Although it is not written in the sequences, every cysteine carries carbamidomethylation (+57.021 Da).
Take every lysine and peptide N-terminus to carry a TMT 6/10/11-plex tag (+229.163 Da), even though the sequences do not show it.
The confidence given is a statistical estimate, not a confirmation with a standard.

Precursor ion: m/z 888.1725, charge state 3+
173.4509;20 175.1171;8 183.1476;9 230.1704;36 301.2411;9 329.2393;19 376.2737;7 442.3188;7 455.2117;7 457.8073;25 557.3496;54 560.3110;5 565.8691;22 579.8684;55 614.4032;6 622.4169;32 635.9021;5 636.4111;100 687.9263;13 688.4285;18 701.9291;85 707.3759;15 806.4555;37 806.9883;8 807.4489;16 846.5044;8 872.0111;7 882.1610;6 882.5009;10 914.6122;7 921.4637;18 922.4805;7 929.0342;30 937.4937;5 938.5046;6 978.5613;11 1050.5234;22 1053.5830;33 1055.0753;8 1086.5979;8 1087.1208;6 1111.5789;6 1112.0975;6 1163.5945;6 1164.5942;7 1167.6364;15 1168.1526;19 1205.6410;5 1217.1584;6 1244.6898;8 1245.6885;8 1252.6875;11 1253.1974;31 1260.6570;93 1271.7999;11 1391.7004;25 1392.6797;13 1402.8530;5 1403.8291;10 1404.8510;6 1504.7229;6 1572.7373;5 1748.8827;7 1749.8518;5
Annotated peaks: y1 at 175.12, y5 at 560.31, y6 at 707.38, y7 at 806.46, y8 at 921.46, y9 at 1050.52, y10 at 1163.59, y11 at 1260.66, y12 at 1391.70, y15 at 1748.88, y16^2+ at 1053.58, y18^2+ at 1167.64, b1 at 329.24, b2 at 442.32, b3 at 557.35, b4 at 914.61, b4^2+ at 457.81, b6^2+ at 579.87, b7 at 1271.80, b7^2+ at 636.41, b8 at 1402.85, b8^2+ at 701.93, b10^2+ at 806.99, b12^2+ at 929.03, b13^2+ at 978.56, b18^2+ at 1244.69, b15-H2O^2+ at 1086.60, b15-NH3^2+ at 1087.12, a1 at 301.24, precursor-H2O^3+ at 882.16, precursor-NH3^3+ at 882.50, int(PIED) at 455.21, intact tag at 230.17, y10 13C at 1164.59
Likeliest peptide: VLDKPFLMPIEDVFSIQGR, very high, 99%
Modifications: only the fixed ones | Elemental formula: C118[13C]8H202N26[15N]2O32S | Monoisotopic mass: 2661.4970 Da | Explained intensity: 71% | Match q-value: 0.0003 | Neutral mass: 2661.496 Da | Residues the ladder does not order: P5-F6, S15-G18

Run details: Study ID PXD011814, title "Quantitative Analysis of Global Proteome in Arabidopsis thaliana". Species sampled: Arabidopsis thaliana. Recorded for this sample: material: seedling. Proteolytic enzyme: trypsin. MS2 spectra: HCD, acquired on Q Exactive.